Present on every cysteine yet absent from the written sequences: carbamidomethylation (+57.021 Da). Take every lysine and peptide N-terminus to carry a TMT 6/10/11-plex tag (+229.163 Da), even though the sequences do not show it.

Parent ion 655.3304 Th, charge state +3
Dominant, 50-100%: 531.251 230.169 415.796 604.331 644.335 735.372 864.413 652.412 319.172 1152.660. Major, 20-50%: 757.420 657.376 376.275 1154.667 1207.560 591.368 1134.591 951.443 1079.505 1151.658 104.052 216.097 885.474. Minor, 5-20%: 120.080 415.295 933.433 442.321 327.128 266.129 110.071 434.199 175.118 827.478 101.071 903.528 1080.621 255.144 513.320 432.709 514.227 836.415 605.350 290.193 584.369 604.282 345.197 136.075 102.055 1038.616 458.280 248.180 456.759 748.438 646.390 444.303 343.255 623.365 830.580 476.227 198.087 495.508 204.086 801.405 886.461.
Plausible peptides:
  TLCMESQQILPDGSR [99%]
Monoisotopic mass: 1962.9706 Da | Intensity explained: 51% | Backbone bonds with an ion: 12 of 14 | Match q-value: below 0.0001 | Order not shown by the fragments: T1-L2, G13-S14
Assignments: 101.071 -> Imm-Q; 102.055 -> Imm-E; 104.052 -> Imm-M; 175.118 -> y1; 198.087 -> int SQ-H2O; 216.097 -> int SQ; 230.169 -> tag ion; 266.129 -> y5++; 319.172 -> y3; 434.199 -> y4; 444.303 -> b2; 514.227 -> y5-NH3; 531.251 -> y5; 604.331 -> b3; 644.335 -> y6; 735.372 -> b4; 757.420 -> y7; 836.415 -> a5; 864.413 -> b5; 885.474 -> y8; 933.433 -> b6-H2O; 951.443 -> b6; 1079.505 -> b7; 1207.560 -> b8

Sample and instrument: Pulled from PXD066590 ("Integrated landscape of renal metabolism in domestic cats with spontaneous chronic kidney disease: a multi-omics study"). The sample derives from Felis catus. The sample: material: kidney cortex. Digestion of the proteins employed trypsin. Measurements were performed with Orbitrap Fusion Lumos as the instrument.